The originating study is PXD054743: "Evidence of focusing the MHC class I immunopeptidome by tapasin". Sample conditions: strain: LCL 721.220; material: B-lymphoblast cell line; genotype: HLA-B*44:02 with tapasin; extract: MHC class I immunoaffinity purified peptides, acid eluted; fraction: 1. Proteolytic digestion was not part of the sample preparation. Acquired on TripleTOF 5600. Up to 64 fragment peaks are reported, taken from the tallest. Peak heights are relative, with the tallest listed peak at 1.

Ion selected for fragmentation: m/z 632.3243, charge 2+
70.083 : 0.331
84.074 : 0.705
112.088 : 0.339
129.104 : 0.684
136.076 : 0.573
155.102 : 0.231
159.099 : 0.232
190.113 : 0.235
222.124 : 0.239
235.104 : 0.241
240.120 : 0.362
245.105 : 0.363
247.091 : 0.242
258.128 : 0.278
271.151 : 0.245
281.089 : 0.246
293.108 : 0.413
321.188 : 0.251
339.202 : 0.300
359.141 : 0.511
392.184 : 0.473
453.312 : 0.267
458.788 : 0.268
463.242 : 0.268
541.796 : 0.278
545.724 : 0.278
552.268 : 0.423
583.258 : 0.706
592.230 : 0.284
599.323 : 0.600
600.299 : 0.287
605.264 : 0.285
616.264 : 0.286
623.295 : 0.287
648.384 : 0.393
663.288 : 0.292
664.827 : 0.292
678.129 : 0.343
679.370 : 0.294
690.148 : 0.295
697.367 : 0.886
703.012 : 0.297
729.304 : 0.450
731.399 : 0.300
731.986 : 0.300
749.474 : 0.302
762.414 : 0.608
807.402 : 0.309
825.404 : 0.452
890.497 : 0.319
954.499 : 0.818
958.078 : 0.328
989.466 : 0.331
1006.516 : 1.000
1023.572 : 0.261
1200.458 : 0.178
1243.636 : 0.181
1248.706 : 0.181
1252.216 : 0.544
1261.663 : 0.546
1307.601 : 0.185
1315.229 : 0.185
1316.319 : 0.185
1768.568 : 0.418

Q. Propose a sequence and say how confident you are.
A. KEPM[Oxidation]NPIKQY, 0.95

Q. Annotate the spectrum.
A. 648.384 -> y5 | 762.414 -> y6 | 1006.516 -> y8 | 616.264 -> b5 | 954.499 -> b8 | 541.796 -> b9²⁺ | 293.108 -> y2-NH3 | 989.466 -> y8-NH3 | 359.141 -> internal-PM[Oxidation]N | 136.076 -> imm Y

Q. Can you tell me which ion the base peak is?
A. The ion y8 accounts for m/z 1006.516: the last 8 residues (PMNPIKQY), charge 1+.

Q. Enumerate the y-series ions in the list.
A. y5, y6 and y8.

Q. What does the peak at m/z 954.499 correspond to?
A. The ion at m/z 954.499 is b8, corresponding to the first 8 residues (KEPMNPIK), charge 1+.

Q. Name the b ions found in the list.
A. b5, b8 and b9.